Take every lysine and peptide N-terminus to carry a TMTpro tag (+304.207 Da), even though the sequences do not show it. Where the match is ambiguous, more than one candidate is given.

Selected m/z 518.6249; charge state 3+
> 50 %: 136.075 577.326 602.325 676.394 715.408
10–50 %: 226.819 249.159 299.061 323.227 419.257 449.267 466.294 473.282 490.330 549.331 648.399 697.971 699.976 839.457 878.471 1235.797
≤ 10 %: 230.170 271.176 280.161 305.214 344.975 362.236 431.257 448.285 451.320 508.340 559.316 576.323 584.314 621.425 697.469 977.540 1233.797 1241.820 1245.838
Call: GSQVYIEGQLR
Confidence in the match: confident, 99%
Monoisotopic mass: 1552.8534 Da
Precursor error: -0.3 ppm
Matched intensity: 71%
Bond coverage: 7 of 10
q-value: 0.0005
Measured neutral mass: 1552.853 Da
Order taken from the database: G8-R11
Annotation: Imm-Y (136.075); y2-NH3 (271.176); whole tag (305.214); b1 (362.236); b2-H2O (431.257); b2 (449.267); y4 (473.282); a3 (549.331); b3-H2O (559.316); b3 (577.326); y5-H2O (584.314); y5 (602.325); a4 (648.399); b4 (676.394); y6 (715.408); b5 (839.457); y7 (878.471); y8 (977.540)

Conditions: The sample was digested using trypsin. The spectra were recorded on Orbitrap Fusion Lumos.